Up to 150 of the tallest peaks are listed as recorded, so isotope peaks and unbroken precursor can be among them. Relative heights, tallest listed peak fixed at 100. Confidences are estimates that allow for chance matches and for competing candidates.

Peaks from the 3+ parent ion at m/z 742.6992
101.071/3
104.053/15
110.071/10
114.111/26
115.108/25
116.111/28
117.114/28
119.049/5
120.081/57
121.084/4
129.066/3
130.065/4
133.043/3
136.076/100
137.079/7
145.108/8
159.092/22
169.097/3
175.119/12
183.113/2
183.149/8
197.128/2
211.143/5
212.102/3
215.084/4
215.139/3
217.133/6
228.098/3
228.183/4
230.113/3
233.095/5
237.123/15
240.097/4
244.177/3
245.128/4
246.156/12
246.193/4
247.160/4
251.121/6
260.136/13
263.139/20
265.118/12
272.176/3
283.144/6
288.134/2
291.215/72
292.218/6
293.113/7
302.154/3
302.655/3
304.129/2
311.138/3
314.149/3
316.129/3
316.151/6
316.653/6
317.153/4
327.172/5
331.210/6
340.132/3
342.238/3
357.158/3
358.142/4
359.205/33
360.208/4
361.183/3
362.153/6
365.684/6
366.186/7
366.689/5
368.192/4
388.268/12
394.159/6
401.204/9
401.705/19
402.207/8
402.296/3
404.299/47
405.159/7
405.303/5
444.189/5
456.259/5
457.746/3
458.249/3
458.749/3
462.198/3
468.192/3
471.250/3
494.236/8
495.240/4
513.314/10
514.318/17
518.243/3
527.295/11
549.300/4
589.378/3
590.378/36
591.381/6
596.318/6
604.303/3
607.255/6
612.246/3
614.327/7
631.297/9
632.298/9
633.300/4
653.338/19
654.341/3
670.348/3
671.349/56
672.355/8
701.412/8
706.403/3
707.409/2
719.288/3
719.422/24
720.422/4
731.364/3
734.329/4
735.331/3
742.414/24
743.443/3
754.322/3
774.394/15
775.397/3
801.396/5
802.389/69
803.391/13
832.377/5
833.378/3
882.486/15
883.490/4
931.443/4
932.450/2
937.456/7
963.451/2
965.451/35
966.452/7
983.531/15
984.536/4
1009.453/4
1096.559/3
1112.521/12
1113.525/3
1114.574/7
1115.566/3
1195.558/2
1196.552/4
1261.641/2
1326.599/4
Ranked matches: {"[iTRAQ4plex]-DVPASGMYFMTYEWLK[iTRAQ4plex]": 0.99}
PTMs: an iTRAQ 4-plex tag on the N-terminus and an iTRAQ 4-plex tag on K16
Formula: C99[13C]6H152N20[15N]2O27S2
Monoisotopic mass: 2225.0781 Da
Intensity explained: 69%
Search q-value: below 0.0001
Protein: Mitochondrial carnitine/acylcarnitine carrier protein (Slc25a20, Q9Z2Z6)
Protein positions: 179-194
Organism: Mus musculus
Neutral mass: 2225.076 Da
Fragment assignments: 104.053 M immonium | 114.111 tag reporter | 115.108 tag reporter | 116.111 tag reporter | 117.114 tag reporter | 120.081 F immonium | 121.084 F immonium 13C | 136.076 Y immonium | 137.079 Y immonium 13C | 145.108 cleaved tag | 159.092 W immonium | 169.097 int. PA | 197.128 int. VP | 215.084 int. MT-H2O | 233.095 int. MT | 237.123 int. TY-CO | 260.136 b1 | 265.118 int. TY | 283.144 int. YF-CO | 288.134 int. EW-CO | 291.215 y1 | 292.218 y1 13C | 293.113 int. YE | 311.138 int. YF | 316.129 int. EW | 331.210 a2 | 359.205 b2 | 360.208 b2 13C | 394.159 int. TYE | 404.299 y2 | 405.303 y2 13C | 444.189 int. PASGM | 456.259 b3 | 527.295 b4 | 590.378 y3 | 591.381 y3 13C | 596.318 b5-H2O | 607.255 int. PASGMY | 614.327 b5 | 653.338 b6-H2O | 654.341 b6-H2O 13C | 671.349 b6 | 672.355 b6 13C | 701.412 y4-H2O | 719.422 y4 | 720.422 y4 13C | 774.394 a7 | 775.397 a7 13C | 802.389 b7 | 803.391 b7 13C | 882.486 y5 | 883.490 y5 13C | 937.456 a8 | 965.451 b8 | 966.452 b8 13C | 983.531 y6 | 984.536 y6 13C | 1096.559 y7-H2O | 1112.521 b9 | 1113.525 b9 13C | 1114.574 y7 | 1261.641 y8 | 1326.599 b11-H2O

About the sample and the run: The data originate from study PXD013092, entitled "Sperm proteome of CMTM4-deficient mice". The material is from Mus musculus. Recorded for this sample: material: sperm; itraq mix: Cmtm4 knockout and wild type. Enzymatic digestion was performed using trypsin. The instrument in this experiment was Q Exactive.